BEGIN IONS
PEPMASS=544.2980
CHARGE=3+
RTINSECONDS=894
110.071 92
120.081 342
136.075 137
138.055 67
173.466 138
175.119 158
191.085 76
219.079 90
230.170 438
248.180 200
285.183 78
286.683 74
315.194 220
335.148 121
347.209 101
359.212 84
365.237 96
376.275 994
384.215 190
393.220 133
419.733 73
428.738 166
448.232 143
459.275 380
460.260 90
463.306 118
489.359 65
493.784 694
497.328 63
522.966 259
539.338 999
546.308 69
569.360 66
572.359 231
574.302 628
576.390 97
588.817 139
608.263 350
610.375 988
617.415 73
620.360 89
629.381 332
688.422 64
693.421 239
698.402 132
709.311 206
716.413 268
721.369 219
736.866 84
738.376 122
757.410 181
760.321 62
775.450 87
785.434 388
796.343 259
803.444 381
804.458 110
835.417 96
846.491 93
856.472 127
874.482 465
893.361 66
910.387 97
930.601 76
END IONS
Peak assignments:
mz,ion
376.275,y1 +K[TMT6plex]
539.338,y2 +Y
610.375,y3 +A
757.410,y4 +M[Oxidation]
459.275,b2 +[TMT6plex]-TQ
572.359,b3 +I
629.381,b4 +G
716.413,b5 +S
803.444,b6 +S
874.482,b7 +A
698.402,b5-H2O
785.434,b6-H2O
856.472,b7-H2O
688.422,a5
775.450,a6
846.491,a7
522.966,precursor-CH4SO³⁺
191.085,internal AM[Oxidation]-CO
219.079,internal AM[Oxidation]
136.075,immonium Y
230.170,intact tag
Putative peptide: [TMT6plex]-TQIGSSAM[Oxidation]AYK[TMT6plex]
Certainty: secure, 99%
Formula: C65[13C]8H121N15[15N]2O22S | Matched intensity: 52% | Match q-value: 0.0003 | Species: Chaetomium thermophilum | Precursor neutral mass: 1629.872 Da
Likely interfering peptide: [TMT6plex]-ETNFNSTC[Carbamidomethyl]IC[Carbamidomethyl]R [z=3] - y1 175.119, y2 335.148, y3 448.232, b2 460.260, b3 574.302, y4 608.263, y5 709.311, b4 721.369, y6 796.343, b5 835.417, y7 910.387

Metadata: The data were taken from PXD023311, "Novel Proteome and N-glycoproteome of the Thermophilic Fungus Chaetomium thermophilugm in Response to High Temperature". The analysed material came from Thermochaetoides thermophila. Digestion was done with trypsin. The measurements used Q Exactive Plus as the mass spectrometer and HCD for fragmentation.